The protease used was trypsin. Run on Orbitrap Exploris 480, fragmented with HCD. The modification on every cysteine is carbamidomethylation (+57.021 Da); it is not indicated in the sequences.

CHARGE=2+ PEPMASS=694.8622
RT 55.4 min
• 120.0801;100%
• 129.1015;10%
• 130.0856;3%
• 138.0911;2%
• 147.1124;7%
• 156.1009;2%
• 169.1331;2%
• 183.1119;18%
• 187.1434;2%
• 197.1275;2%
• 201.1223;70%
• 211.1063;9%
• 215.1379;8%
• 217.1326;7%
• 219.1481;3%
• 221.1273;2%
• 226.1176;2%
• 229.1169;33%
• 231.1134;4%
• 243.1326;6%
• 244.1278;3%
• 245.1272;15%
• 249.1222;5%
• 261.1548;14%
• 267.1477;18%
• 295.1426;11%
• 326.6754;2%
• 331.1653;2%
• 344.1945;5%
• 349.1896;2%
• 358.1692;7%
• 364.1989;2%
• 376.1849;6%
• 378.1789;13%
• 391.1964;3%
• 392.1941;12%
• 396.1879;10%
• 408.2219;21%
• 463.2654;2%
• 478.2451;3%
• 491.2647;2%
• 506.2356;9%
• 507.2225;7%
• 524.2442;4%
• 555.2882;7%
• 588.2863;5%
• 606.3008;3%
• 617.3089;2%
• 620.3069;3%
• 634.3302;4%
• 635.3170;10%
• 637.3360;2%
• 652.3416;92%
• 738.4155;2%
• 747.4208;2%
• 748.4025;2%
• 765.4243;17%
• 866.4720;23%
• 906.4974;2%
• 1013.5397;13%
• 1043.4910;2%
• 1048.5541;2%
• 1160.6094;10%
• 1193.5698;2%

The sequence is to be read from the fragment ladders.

Precursor m/z 694.8622, charge 2+, neutral mass 1387.710 Da.

The y series goes from the C-terminus, and its starting value is water plus a proton (19.018):
y1 147.1124: +128.0946 = K
y2 261.1548: +114.0424 = N
y3 408.2219: +147.0671 = F
y4 555.2882: +147.0663 = F
y5 652.3416: +97.0534 = P
y6 765.4243: +113.0827 = L/I
y7 866.4720: +101.0477 = T
y8 1013.5397: +147.0677 = F
y9 1160.6094: +147.0697 = F
From the final y ion to the whole peptide (MH+): 228.11 = a gap that may be D + L/I, or E + V, or M + P (this step gives no order)

Series: b; read from: N-terminus; start: a proton (1.007):
b2 229.1169: +228.1096 = a gap that may be D + L/I, or E + V, or M + P (this step gives no order)
b3 376.1849: +147.0680 = F

Putting the steps together: <gap 228.1096>FFTLPFFNK. This is not a full sequence. Leu and Ile weigh the same, so both are written L.

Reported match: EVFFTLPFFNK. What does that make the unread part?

The gap of 228.1096 is EV, calculated 228.111.
Its calculated mass is 1387.718 Da, and the precursor gives 1387.710.

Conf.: almost certain
Peak assignments: y1 = 147.11, y2 = 261.15, y3 = 408.22, y4 = 555.29, y5 = 652.34, y5^2 = 326.68, y6 = 765.42, y7 = 866.47, y8 = 1013.54, y9 = 1160.61, b2 = 229.12, b3 = 376.18, y1-H2O = 129.10, y1-NH3 = 130.09, y2-NH3 = 244.13, y3-NH3 = 391.20, y5-NH3 = 635.32, y6-NH3 = 748.40, b2-H2O = 211.11, a2 = 201.12, internal-TL-CO = 187.14, internal-TL-H2O = 197.13, internal-TL = 215.14, internal-PF-CO = 217.13, internal-FT-CO = 221.13, internal-FT-H2O = 231.11, internal-PF = 245.13, internal-FT = 249.12, internal-FF-CO = 267.15, internal-FF = 295.14, internal-FFT-H2O = 378.18, internal-PFF = 392.19, internal-FFT = 396.19, internal-PFFN = 506.24, Imm-F = 120.08